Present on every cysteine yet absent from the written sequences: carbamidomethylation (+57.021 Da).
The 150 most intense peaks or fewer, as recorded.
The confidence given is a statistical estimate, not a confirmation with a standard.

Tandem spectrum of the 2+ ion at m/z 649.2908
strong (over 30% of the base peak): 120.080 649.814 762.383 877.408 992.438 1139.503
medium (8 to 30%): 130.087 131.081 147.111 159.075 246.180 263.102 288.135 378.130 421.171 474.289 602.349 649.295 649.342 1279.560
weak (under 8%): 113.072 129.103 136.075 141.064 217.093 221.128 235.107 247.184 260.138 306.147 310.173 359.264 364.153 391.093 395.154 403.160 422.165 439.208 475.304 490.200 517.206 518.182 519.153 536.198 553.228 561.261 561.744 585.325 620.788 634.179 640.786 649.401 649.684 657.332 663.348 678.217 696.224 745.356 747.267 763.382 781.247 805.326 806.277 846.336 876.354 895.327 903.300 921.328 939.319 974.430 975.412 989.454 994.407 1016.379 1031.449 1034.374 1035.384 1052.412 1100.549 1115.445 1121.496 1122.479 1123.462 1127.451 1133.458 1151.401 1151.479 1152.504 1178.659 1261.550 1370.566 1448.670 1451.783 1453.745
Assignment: GTFDDCQDIVK - 90%; alternatively GTFDDCQDLVK - 10%
Chemical formula: C54H84N14O21S
Calculated mass: 1296.5656 Da
Matched intensity: 72%
Cleavages seen: 10 of 10
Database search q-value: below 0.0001
Residues whose order the peaks leave open: none
Fragment assignments, taking the likeliest candidate:
y1: 147.11
y2: 246.18
y3: 359.26
y4: 474.29
y5: 602.35
y6: 762.38
y7: 877.41
y7²⁺: 439.21
y8: 992.44
y9: 1139.50
y10²⁺: 620.79
b2: 159.08
b3: 306.15
b4: 421.17
b5: 536.20
b6: 696.22
b8: 939.32
b9: 1052.41
b10: 1151.48
y1-H2O: 129.10
y1-NH3: 130.09
y5-NH3: 585.33
y6-NH3: 745.36
y8-H2O: 974.43
y8-NH3: 975.41
y9-H2O: 1121.50
y9-NH3: 1122.48
y9-H2O²⁺: 561.26
y9-NH3²⁺: 561.74
b2-H2O: 141.06
b3-H2O: 288.14
b4-H2O: 403.16
b5-H2O: 518.18
b6-H2O: 678.22
b7-H2O: 806.28
b9-H2O: 1034.37
b10-H2O: 1133.46
a2: 131.08
precursor-NH3²⁺: 640.79
int(FD-CO): 235.11
int(FD): 263.10
int(TFD): 364.15
int(FDD): 378.13
int(DDC): 391.09
int(CQDI): 517.21
int(DDCQ): 519.15
F immonium: 120.08
y2 M+1: 247.18
y6 M+1: 763.38
b9-H2O M+1: 1035.38

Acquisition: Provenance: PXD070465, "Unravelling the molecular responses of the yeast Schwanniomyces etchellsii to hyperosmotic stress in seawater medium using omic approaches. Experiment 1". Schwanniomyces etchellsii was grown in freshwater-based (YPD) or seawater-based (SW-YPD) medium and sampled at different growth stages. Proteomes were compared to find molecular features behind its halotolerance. Experimental condition: organism: Schwanniomyces etchellsii; strain: CECT 11406; material: yeast cells. Digestion: trypsin. Note that the instrument was TripleTOF 6600+.